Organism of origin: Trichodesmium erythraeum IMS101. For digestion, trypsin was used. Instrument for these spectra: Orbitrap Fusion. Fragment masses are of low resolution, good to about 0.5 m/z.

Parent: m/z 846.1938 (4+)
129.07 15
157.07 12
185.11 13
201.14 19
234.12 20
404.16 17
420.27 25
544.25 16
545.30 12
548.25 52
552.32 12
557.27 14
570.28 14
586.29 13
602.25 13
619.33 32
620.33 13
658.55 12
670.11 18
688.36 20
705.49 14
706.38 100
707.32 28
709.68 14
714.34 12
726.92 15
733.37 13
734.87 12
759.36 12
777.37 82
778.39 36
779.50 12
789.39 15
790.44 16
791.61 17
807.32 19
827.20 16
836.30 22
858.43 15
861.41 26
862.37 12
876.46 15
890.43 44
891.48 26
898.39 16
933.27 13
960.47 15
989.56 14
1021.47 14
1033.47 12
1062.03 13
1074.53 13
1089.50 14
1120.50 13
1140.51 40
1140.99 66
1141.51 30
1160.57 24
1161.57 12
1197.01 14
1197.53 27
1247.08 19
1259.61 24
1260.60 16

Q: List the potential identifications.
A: FKEQSLQVEAVTNDSFNKVDLVLASAGASVSK
Confidence in the match: 0.99

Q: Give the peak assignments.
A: y2 234.12, y4 420.27, y6 548.25, y7 619.33, y8 706.38, y9 777.37, y10 890.43, y11 989.56, y21++ 1062.03, b6 733.37, b7 861.41, b8 960.47, b9 1089.50, b10 1160.57, b11 1259.61, b18++ 1033.47, b20++ 1140.99, b21++ 1197.53, b22++ 1247.08, y1-H2O 129.07, y8-H2O 688.36, b5-H2O or y7-NH3 602.25, y8 isotope 707.32, y9 isotope 778.39, b7 isotope 862.37, y10 isotope 891.48, b10 isotope 1161.57, b11 isotope 1260.60

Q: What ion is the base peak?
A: m/z 706.38 is assigned as y8, that is, the last 8 residues (SAGASVSK), charge 1+.

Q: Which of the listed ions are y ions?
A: y2, y4, y6, y7, y8, y9, y10, y11 and y21.

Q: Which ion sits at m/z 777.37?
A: What appears at m/z 777.37 is y9, namely the last 9 residues (ASAGASVSK), charge 1+.

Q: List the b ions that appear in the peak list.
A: b6, b7, b8, b9, b10, b11, b18, b20, b21 and b22.